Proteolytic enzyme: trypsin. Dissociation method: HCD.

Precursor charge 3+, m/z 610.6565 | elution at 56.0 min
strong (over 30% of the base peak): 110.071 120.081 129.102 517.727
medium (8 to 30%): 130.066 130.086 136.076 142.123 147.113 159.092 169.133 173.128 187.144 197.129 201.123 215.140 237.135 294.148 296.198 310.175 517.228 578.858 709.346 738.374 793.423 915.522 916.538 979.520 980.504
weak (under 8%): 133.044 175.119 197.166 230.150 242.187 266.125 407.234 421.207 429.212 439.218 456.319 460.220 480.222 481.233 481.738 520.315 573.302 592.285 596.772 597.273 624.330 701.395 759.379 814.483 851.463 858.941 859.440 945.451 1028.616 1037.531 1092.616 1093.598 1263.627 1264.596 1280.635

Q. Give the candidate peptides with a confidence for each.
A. LTVVHQDWLNGKEYK
Conf.: 0.99

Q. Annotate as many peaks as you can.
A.
* 110.07 = imm(H)
* 129.10 = y1-H2O
* 130.09 = y1-NH3
* 136.08 = imm(Y)
* 147.11 = y1
* 159.09 = imm(W)
* 187.14 = a2
* 197.13 = b2-H2O
* 215.14 = b2
* 296.20 = b3-H2O
* 310.18 = y2
* 421.21 = y3-H2O
* 429.21 = internal-NGKE
* 439.22 = y3
* 480.22 = internal-VHQD
* 481.74 = b8-NH3++
* 624.33 = y5
* 709.35 = y11++
* 738.37 = y6
* 793.42 = b7
* 851.46 = y7
* 858.94 = y14++
* 859.44 = y14++ isotope
* 1037.53 = y8
* 1263.63 = b11
* 1280.64 = y10

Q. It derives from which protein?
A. Immunoglobulin heavy constant gamma 2 (IGHG2, P01859), residues 185 to 199.

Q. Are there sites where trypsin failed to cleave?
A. Yes, 1; the enzyme did not cut after K12.